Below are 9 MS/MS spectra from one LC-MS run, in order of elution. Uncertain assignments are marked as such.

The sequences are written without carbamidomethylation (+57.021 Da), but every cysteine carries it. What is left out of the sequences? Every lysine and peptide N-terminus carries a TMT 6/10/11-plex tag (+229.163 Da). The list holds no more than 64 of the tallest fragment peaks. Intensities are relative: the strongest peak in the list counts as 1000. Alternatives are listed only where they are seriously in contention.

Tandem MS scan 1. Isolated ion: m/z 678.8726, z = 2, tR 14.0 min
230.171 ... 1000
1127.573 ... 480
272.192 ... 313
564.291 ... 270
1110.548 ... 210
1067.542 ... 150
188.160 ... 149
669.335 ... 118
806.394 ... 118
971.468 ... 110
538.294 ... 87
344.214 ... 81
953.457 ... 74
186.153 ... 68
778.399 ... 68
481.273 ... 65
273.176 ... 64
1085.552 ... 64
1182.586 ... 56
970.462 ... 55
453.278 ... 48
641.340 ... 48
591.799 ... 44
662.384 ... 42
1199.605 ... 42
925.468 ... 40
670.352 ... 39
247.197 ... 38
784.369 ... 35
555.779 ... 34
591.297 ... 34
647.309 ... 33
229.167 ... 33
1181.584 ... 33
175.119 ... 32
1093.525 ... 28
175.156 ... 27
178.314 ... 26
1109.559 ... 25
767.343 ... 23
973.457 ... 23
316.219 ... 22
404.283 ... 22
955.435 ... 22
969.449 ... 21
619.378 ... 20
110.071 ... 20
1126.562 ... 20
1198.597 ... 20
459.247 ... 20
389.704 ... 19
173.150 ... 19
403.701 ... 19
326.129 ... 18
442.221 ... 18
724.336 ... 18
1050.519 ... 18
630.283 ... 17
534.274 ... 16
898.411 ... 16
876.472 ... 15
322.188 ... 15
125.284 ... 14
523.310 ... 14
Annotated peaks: -
Peptide call: no confident match

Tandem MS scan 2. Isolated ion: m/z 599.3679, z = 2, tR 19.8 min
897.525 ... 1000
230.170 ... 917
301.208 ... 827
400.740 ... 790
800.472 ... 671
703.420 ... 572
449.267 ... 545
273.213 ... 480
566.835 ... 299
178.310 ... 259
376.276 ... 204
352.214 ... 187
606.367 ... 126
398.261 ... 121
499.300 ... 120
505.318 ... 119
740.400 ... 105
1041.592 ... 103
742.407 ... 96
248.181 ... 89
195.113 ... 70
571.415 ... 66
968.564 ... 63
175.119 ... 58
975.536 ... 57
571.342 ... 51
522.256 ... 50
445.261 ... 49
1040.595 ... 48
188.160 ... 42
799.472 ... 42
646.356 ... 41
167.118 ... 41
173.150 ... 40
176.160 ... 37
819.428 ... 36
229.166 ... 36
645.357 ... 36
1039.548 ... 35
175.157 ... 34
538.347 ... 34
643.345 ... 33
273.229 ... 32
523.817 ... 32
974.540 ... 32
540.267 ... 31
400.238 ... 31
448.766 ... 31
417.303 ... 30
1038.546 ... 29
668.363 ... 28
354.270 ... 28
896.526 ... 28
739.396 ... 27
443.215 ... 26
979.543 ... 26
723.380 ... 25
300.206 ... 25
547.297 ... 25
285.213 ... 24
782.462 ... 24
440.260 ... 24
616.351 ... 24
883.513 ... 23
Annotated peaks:
376.276  y1
505.318  y2
606.367  y3
703.420  y4
352.214  y4²⁺
800.472  y5
400.740  y5²⁺
897.525  y6
449.267  y6²⁺
301.208  b1
398.261  b2
782.462  y5-H2O
440.260  y6-H2O²⁺
273.213  a1
167.118  internal-PP-CO
195.113  internal-PP
522.256  internal-PPPTE
230.170  cleaved tag
Peptide call: APPPTEK - 90%

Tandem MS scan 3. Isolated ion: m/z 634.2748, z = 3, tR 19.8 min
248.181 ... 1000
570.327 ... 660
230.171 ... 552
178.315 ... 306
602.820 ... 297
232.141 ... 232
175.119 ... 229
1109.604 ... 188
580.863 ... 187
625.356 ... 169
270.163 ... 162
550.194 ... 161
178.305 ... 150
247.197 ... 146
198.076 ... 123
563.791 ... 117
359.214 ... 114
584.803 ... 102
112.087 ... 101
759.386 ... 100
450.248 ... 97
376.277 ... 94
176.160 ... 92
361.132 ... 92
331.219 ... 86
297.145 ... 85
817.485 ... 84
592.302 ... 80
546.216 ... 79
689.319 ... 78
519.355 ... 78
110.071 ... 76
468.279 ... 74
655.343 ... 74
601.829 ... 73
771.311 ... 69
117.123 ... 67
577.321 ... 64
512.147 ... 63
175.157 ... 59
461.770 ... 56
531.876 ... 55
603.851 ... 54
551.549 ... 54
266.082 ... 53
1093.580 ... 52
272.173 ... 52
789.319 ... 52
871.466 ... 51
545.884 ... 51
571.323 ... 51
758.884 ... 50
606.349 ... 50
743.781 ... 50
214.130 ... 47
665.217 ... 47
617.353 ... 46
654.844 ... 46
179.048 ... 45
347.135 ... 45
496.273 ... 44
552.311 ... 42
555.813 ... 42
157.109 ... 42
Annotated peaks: -
Peptide call: unidentified

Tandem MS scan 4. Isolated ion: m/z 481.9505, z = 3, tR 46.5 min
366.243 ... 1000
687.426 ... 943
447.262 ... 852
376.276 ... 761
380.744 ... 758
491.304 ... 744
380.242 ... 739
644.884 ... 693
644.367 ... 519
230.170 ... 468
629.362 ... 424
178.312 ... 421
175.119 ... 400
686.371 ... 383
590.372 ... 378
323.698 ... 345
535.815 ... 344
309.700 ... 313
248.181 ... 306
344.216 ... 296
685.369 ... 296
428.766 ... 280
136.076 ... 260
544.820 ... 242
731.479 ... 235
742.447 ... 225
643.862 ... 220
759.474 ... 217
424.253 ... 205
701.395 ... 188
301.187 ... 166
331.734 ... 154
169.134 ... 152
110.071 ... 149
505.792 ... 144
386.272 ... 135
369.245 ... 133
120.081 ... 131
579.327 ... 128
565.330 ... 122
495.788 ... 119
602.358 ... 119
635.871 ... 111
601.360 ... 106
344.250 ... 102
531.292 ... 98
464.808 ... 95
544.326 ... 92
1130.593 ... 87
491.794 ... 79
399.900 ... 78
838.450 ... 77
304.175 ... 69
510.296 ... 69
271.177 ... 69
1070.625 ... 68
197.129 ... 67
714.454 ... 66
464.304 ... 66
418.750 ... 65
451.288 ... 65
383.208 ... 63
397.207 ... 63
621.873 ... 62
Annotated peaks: -
Peptide call: not identified

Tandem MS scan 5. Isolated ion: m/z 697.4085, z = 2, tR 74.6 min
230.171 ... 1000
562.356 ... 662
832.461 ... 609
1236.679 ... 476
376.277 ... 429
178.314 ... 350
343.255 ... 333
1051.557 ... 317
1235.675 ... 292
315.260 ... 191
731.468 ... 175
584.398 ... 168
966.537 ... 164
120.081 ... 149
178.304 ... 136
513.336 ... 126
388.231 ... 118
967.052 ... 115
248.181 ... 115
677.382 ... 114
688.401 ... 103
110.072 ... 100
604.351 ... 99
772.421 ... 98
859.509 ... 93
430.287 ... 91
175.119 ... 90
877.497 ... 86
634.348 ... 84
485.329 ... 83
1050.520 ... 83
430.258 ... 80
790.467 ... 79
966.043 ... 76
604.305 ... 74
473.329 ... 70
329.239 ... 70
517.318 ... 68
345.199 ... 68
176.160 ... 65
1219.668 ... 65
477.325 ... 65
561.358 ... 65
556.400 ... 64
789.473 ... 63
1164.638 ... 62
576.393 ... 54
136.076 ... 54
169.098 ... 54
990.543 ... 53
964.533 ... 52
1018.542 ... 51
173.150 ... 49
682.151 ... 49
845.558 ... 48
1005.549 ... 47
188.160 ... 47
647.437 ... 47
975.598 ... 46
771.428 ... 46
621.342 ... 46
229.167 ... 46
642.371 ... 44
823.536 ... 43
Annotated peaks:
376.277  y1
477.325  y2
877.497  y5
964.533  y6
1051.557  y7
343.255  b1
430.287  b2
517.318  b3
1018.542  b7
315.260  a1
990.543  a7
688.401  precursor-H2O²⁺
230.171  cleaved tag
Peptide call: LSSEDRTK - 65%

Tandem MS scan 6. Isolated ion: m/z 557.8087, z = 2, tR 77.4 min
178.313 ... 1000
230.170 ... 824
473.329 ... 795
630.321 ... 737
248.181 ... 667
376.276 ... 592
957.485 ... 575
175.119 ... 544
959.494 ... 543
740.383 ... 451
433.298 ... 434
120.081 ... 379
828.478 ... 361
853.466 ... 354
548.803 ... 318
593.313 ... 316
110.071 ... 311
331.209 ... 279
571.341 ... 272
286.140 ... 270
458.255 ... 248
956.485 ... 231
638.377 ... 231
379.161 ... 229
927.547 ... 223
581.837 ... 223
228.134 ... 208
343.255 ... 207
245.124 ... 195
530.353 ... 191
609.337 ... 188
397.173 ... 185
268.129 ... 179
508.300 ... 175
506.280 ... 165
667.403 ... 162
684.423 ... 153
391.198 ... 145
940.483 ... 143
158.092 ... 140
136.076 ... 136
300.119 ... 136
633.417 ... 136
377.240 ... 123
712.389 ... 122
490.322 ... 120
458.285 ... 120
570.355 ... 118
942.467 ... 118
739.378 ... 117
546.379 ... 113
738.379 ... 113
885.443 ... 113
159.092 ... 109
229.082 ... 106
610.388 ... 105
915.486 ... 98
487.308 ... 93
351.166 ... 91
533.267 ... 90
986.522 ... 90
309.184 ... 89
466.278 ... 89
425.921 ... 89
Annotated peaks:
175.119  y1
609.337  y5
738.379  y6
377.240  b1
506.280  b2
593.313  b3
740.383  b4
853.466  b5
158.092  y1-NH3
245.124  y2-NH3
712.389  a4
548.803  precursor-H2O²⁺
120.081  imm F
230.170  cleaved tag
Peptide call: FESFLSR - 90%
Likely co-fragmented peptide: NNLISGVIPSDVGR, charge 3, m/z 557.32; its peaks: y3 331.209, b2 458.255, y5 533.267, b3 571.341, y6 630.321, b4 684.423, b6 828.478, b7 927.547, y10 986.522

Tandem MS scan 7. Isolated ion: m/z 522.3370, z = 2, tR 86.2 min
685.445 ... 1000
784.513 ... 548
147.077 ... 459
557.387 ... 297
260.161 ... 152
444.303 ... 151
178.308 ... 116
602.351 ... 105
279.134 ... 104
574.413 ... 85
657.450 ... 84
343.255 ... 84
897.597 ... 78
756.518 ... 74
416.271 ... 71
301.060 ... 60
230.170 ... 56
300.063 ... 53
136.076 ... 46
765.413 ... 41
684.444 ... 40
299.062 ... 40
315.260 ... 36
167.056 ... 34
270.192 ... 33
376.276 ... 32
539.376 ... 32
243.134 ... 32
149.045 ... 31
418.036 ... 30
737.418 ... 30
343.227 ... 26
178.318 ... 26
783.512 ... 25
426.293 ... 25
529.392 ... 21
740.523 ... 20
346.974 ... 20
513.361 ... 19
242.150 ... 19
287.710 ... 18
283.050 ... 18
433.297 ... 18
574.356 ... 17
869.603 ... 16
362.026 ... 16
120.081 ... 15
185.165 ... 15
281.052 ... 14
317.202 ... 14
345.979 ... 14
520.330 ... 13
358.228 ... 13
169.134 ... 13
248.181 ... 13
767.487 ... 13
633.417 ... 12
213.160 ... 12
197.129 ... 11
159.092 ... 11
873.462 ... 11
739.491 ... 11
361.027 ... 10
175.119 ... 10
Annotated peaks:
147.077  y1
260.161  y2
343.255  b1
444.303  b2
557.387  b3
685.445  b4
784.513  b5
897.597  b6
242.150  y2-H2O
243.134  y2-NH3
426.293  b2-H2O
539.376  b3-H2O
767.487  b5-NH3
315.260  a1
529.392  a3
657.450  a4
756.518  a5
869.603  a6
185.165  internal-VL-CO
213.160  internal-VL
230.170  cleaved tag
Peptide call: ITLQVLQ - 90%

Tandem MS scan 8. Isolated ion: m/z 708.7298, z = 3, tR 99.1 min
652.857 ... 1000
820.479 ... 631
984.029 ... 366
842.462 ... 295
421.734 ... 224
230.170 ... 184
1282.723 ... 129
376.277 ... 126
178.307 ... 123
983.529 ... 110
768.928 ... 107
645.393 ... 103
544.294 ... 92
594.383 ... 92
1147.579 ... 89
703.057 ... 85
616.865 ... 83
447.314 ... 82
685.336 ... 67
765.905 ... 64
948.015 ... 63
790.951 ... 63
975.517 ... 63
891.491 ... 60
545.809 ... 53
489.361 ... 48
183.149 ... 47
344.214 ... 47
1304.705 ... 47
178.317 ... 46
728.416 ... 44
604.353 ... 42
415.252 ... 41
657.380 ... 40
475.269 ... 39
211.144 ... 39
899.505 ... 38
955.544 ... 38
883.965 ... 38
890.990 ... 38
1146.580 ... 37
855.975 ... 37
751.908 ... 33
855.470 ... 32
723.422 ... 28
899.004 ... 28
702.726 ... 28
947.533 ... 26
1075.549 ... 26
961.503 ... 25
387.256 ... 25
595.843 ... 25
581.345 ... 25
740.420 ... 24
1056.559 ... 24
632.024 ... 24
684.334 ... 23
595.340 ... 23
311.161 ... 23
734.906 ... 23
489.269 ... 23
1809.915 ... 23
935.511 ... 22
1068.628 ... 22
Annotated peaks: -
Peptide call: not identified

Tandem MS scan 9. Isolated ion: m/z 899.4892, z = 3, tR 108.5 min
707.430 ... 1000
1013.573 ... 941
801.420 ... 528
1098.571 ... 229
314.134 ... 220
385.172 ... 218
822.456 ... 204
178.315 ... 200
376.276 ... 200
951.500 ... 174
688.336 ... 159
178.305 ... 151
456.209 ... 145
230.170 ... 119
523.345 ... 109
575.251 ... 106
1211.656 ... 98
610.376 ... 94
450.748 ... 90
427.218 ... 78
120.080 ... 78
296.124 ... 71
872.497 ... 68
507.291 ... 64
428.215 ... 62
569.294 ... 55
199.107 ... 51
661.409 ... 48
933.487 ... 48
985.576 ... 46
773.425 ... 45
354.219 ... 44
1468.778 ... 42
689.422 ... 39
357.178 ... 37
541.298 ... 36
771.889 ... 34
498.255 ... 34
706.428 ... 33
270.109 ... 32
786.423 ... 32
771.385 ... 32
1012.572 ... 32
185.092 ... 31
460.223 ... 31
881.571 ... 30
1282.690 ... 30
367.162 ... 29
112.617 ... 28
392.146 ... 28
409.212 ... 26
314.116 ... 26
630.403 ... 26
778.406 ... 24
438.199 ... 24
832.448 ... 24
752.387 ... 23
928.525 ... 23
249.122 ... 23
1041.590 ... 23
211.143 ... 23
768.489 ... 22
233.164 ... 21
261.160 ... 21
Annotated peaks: -
Peptide call: not identified

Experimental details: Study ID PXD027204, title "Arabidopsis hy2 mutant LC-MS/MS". The sample was obtained from Arabidopsis thaliana. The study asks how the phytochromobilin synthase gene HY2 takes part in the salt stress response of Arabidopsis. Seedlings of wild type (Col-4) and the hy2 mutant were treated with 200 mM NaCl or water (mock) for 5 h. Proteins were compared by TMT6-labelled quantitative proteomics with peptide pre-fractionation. The digesting enzyme was trypsin. Data were collected with HCD fragmentation on Orbitrap Fusion Lumos.